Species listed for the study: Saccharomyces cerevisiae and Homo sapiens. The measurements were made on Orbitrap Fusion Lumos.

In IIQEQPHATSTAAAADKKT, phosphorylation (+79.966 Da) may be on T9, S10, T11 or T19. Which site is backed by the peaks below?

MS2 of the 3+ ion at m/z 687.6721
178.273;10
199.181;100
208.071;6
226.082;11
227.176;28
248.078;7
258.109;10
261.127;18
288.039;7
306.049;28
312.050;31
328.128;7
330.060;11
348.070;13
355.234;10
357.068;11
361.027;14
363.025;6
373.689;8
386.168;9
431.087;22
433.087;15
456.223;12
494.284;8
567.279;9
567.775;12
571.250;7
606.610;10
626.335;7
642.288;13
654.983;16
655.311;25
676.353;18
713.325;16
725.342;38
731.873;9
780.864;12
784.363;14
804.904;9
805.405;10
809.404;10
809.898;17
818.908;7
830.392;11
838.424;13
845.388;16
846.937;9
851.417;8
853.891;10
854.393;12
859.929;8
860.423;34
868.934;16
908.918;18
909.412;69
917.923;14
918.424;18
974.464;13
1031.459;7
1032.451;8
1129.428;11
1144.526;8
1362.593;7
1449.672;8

It is T19, and not T11, that fits y5 at 642.288, y6 at 713.325 and y7 at 784.363. y5 at 642.288, y6 at 713.325 and y7 at 784.363 can be explained by T19 but not by S10. The ion evidence from y5 at 642.288, y6 at 713.325 and y7 at 784.363 matches a modified T19 and not a modification on T9. The site is T19: IIQEQPHATSTAAAADKKT(ph).

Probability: 99%
Fragment matches:
mz,ion
199.181,a2
227.176,b2
258.109,int. QE
328.128,y2
355.234,b3
386.168,int. QEQ
456.223,y3
571.250,y4
642.288,y5
676.353,y14-98(2+)
713.325,y6
725.342,y14(2+)
780.864,y15-17(2+)
784.363,y7
804.904,y16-98(2+)
805.405,y16-98(2+) M+1
853.891,y16(2+)
854.393,y16(2+) M+1
868.934,y17-98(2+)
908.918,y17-18(2+)
909.412,y17-17(2+)
917.923,y17(2+)
918.424,y17(2+) M+1
974.464,y18(2+)
1144.526,y11
1449.672,y14